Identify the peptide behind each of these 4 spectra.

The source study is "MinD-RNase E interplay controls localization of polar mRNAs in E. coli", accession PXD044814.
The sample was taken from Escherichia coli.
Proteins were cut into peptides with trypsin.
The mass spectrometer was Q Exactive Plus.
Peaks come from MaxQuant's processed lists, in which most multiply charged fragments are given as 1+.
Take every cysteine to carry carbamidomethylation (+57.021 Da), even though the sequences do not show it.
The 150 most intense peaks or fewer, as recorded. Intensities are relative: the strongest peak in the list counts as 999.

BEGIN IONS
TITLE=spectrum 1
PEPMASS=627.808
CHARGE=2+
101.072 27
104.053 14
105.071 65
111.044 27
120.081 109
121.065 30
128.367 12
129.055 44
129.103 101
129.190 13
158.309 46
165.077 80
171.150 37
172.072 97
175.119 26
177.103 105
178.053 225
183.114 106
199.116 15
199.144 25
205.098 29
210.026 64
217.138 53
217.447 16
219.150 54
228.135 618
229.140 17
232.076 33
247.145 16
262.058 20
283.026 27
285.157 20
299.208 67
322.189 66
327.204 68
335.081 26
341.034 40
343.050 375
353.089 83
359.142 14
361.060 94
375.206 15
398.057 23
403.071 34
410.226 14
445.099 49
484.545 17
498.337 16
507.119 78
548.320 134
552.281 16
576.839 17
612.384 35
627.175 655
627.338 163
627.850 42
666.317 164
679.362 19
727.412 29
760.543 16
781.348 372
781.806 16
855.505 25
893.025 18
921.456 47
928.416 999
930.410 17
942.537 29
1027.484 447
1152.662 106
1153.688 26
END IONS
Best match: GAVVFDNTEFR
P(correct): 99%
Also possible: none found
Theoretical neutral mass: 1253.6041 Da
Intensity explained: 47%
Protein match: Putative acyl-CoA thioester hydrolase YbhC (ybhC, P46130)
Species: Escherichia coli
Order not fixed by the main ion series: G1-V3, T8-E9
Annotation: 175.119 [y1] | 322.189 [y2] | 552.281 [y4] | 666.317 [y5] | 781.348 [y6] | 928.416 [y7] | 1027.484 [y8] | 228.135 [b3] | 327.204 [b4] | 101.072 [a2] | 299.208 [a4] | 171.150 [internal VV-CO] | 199.144 [internal VV] | 219.150 [internal VF-CO] | 247.145 [internal VF] | 120.081 [Imm-F] | 229.140 [b3 M+1]

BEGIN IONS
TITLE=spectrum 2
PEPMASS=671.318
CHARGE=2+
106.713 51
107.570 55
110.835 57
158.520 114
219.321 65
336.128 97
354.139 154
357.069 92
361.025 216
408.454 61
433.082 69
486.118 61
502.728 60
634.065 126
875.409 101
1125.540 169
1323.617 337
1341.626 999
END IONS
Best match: ESHLNGEAEVEK
P(correct): 90%
Also possible: none found
Theoretical neutral mass: 1340.6208 Da
Intensity explained: 53%
Protein match: Cell division protein FtsA (ftsA, P0ABH2)
Species: Escherichia coli
Order not fixed by the main ion series: E1-S2, N5-K12
Annotation: 875.409 [y8] | 1125.540 [y10] | 354.139 [b3] | 336.128 [b3-H2O] | 1341.626 [p]

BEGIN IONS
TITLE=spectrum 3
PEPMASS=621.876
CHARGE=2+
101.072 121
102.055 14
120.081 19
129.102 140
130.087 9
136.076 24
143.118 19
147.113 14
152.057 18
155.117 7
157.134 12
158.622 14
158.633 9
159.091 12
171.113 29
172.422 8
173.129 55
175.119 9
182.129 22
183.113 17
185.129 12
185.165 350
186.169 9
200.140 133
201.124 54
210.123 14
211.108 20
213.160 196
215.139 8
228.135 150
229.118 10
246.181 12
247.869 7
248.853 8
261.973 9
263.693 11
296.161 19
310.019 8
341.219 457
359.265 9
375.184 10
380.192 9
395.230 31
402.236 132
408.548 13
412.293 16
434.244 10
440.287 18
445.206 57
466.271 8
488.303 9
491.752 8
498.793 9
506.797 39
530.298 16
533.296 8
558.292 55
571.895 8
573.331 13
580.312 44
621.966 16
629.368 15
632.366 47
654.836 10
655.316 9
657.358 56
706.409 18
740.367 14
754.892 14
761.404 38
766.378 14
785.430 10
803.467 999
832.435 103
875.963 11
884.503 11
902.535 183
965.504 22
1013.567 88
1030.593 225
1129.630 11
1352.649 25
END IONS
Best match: IVQVPFAELVK
P(correct): 99%
Also possible: none found
Theoretical neutral mass: 1241.7384 Da
Intensity explained: 78%
Protein match: tRNA (guanine-N(7)-)-methyltransferase (trmB, P0A8I6)
Species: Escherichia coli
Order not fixed by the main ion series: I1-V2, F6-E8
Annotation: 147.113 [y1] | 246.181 [y2] | 359.265 [y3] | 706.409 [y6] | 803.467 [y7] | 402.236 [y7++] | 902.535 [y8] | 1030.593 [y9] | 213.160 [b2] | 341.219 [b3] | 440.287 [b4] | 129.102 [y1-H2O] | 130.087 [y1-NH3] | 1013.567 [y9-NH3] | 506.797 [y9-H2O++] | 185.165 [a2] | 412.293 [a4] | 200.140 [internal VQ-CO] | 228.135 [internal VQ] | 445.206 [internal PFAE] | 558.292 [internal PFAEL] | 657.358 [internal PFAELV] | 101.072 [Imm-Q] | 102.055 [Imm-E] | 120.081 [Imm-F] | 186.169 [a2 M+1]

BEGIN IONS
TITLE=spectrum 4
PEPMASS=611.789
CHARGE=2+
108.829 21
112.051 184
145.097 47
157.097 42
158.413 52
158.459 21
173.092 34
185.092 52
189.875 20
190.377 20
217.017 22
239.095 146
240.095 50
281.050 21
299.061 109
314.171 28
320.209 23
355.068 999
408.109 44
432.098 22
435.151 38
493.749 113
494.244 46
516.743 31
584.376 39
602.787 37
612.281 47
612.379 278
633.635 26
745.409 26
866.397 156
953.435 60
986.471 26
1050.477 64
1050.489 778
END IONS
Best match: ATPSSTDQM[Oxidation]LR
P(correct): 90%
Also possible: none found
Theoretical neutral mass: 1221.5660 Da
Intensity explained: 31%
Protein match: Sigma-E factor regulatory protein RseB (rseB, P0AFY0)
Species: Escherichia coli
Order not fixed by the main ion series: A1-T2, S5-R11
Annotation: 866.397 [y7] | 953.435 [y8] | 1050.489 [y9] | 173.092 [b2] | 516.743 [y9-H2O++] | 145.097 [a2] | 602.787 [p-H2O++]